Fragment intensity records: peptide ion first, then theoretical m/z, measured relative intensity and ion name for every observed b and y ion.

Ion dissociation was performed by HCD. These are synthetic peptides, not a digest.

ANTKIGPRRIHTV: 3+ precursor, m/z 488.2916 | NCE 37
[
110.071 (int. 40) <imm H>
118.086 (int. 10) <y1>
186.087 (int. 170) <b2>
219.134 (int. 60) <y2>
287.135 (int. 20) <b3>
356.193 (int. 30) <y3>
439.770 (int. 20) <y7++>
468.280 (int. 210) <y8++>
469.277 (int. 20) <y4>
524.822 (int. 470) <y9++>
588.870 (int. 539) <y10++>
622.870 (int. 30) <b11++>
625.378 (int. 20) <y5>
639.394 (int. 999) <y11++>
673.394 (int. 20) <b12++>
682.388 (int. 20) <b7>
696.415 (int. 300) <y12++>
]

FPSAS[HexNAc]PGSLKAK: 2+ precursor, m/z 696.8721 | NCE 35
[
147.113 (int. 70) <y1>
218.150 (int. 100) <y2>
245.128 (int. 200) <b2>
332.160 (int. 80) <b3>
346.245 (int. 130) <y3>
350.721 (int. 60) <y7++>
403.198 (int. 60) <b4>
459.329 (int. 70) <y4>
546.361 (int. 40) <y5>
603.382 (int. 60) <y6>
700.435 (int. 999) <y7>
]

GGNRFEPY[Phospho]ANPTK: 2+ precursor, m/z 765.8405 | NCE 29
[
147.113 (int. 160) <y1>
248.160 (int. 90) <y2>
345.213 (int. 789) <y3>
385.194 (int. 90) <b4>
459.256 (int. 100) <y4>
501.197 (int. 40) <b8++>
530.293 (int. 40) <y5>
532.263 (int. 90) <b5>
536.716 (int. 60) <b9++>
593.737 (int. 110) <b10++>
642.264 (int. 50) <b11++>
651.798 (int. 20) <y10++>
661.305 (int. 699) <b6>
692.788 (int. 60) <b12++>
708.819 (int. 50) <y11++>
758.358 (int. 20) <b7>
870.376 (int. 250) <y7>
999.418 (int. 20) <y8>
1001.388 (int. 70) <b8>
1072.425 (int. 210) <b9>
1146.487 (int. 30) <y9>
1186.468 (int. 999) <b10>
1384.568 (int. 70) <b12>
]

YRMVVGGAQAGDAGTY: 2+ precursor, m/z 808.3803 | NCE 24
[
182.081 (int. 407) <y1>
283.129 (int. 555) <y2>
320.172 (int. 111) <b2>
340.150 (int. 222) <y3>
411.187 (int. 111) <y4>
517.266 (int. 148) <b10++>
545.777 (int. 111) <b11++>
550.281 (int. 481) <b4>
583.236 (int. 148) <y6>
603.290 (int. 407) <b12++>
638.809 (int. 333) <b13++>
649.349 (int. 999) <b5>
654.273 (int. 185) <y7>
667.320 (int. 333) <b14++>
706.370 (int. 222) <b6>
717.843 (int. 962) <b15++>
763.392 (int. 185) <b7>
782.332 (int. 111) <y8>
834.429 (int. 481) <b8>
962.488 (int. 666) <b9>
967.412 (int. 333) <y11>
1033.525 (int. 555) <b10>
1066.480 (int. 148) <y12>
1090.546 (int. 185) <b11>
1205.573 (int. 555) <b12>
1276.610 (int. 518) <b13>
1333.632 (int. 333) <b14>
]